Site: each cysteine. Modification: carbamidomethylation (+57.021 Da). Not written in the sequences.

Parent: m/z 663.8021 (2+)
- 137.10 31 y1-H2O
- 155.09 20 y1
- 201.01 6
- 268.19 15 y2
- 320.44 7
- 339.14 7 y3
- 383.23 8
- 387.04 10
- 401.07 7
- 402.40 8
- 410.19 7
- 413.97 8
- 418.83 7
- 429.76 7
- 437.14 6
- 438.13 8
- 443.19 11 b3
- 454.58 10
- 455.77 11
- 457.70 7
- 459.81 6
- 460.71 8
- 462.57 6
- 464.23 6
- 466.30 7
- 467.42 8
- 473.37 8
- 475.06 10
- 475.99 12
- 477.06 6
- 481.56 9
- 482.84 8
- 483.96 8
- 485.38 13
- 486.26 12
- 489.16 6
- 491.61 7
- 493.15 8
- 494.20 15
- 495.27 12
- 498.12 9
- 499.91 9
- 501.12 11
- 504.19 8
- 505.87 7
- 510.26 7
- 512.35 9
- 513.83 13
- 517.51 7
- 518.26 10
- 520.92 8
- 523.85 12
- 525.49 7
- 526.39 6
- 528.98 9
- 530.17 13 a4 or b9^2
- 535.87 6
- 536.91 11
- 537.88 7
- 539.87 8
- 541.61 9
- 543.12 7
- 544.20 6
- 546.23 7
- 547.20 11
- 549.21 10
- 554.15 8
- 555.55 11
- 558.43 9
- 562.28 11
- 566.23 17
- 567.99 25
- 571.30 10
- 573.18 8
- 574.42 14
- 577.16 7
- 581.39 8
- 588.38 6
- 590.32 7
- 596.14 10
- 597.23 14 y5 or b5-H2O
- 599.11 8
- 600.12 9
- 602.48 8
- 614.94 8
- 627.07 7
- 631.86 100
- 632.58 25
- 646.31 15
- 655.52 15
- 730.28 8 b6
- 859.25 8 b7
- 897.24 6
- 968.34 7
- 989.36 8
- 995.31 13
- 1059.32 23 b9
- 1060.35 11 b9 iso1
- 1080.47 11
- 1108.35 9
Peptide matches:
1. R(+10.01)M(+15.99)EDGDEEALK(+8.01) [99%]
Modifications: a heavy SILAC label on R1, oxidation on M2 and a heavy SILAC label on K11 | Formula: C39[13C]12H85N9[15N]6O23S | Monoisotopic mass: 1325.5888 Da | Error: +0.6 ppm | Explained intensity: 15% | Bonds covered: 6 of 10 | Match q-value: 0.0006

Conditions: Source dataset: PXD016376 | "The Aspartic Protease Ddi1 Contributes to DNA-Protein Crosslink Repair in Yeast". The sample originates from Saccharomyces cerevisiae. Sample details: material: chromatin fraction. Cleaved with trypsin. Which instrument and fragmentation? Orbitrap Fusion and HCD. The fragment scans are low resolution (about ±0.5 m/z).